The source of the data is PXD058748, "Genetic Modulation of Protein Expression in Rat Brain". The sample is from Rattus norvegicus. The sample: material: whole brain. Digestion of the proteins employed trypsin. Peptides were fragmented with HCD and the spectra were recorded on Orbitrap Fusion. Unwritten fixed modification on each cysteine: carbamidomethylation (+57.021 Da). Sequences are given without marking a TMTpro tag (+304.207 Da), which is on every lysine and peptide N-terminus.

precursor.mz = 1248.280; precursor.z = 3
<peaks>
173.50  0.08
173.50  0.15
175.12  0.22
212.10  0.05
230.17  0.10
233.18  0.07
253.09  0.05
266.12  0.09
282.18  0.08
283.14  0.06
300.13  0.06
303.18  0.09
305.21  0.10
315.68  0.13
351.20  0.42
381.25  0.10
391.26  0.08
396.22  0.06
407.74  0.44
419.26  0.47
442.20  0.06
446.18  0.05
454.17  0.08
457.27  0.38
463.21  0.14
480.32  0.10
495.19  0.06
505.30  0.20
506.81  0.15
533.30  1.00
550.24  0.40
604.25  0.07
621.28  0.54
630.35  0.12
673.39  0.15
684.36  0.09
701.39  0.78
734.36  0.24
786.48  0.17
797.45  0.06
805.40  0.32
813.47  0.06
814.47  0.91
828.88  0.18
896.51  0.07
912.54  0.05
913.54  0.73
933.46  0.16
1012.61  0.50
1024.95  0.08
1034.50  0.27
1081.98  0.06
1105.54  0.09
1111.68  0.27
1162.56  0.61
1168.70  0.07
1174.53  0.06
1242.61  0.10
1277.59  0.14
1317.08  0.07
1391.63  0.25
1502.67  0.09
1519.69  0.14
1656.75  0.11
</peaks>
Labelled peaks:
y1 +R: 175.12
y2 +Q: 303.18
y3 +C: 463.21
y4 +S: 550.24
y5 +A: 621.28
y6 +L: 734.36
y7 +A: 805.40
y8 +Q: 933.46
y9 +T: 1034.50
y10 +A: 1105.54
y11 +G: 1162.56
y12 +D: 1277.59
y13 +N: 1391.63
y14 +Q: 1519.69
y15 +H: 1656.75
y15^2: 828.88
y18^2 +NYD: 1024.95
b1 +N: 419.26
b2 +N: 533.30
b3 +P: 630.35
b4 +A: 701.39
b5 +I: 814.47
b6 +V: 913.54
b7 +V: 1012.61
b8 +V: 1111.68
b9 +G: 1168.70
y3-NH3: 446.18
y5-NH3: 604.25
y14-NH3: 1502.67
b4-NH3: 684.36
b5-NH3: 797.45
b6-NH3: 896.51
a1: 391.26
a2: 505.30
a4: 673.39
a5: 786.48
precursor-NH3^3: 1242.61
int(NP): 212.10
int(DH): 253.09
int(HQ): 266.12
int(PAI): 282.18
int(NPA): 283.14
int(NGQ): 300.13
int(PAIV): 381.25
int(NPAI): 396.22
int(PAIVV): 480.32
int(DHQN): 495.19
whole tag: 305.21
Proposed peptide: NNPAIVVVGNNGQINYDHQNDGATQALASCQR, 0.99
Chemical formula: C149[13C]7H249N49[15N]2O54S
Theoretical neutral mass: 3741.8202 Da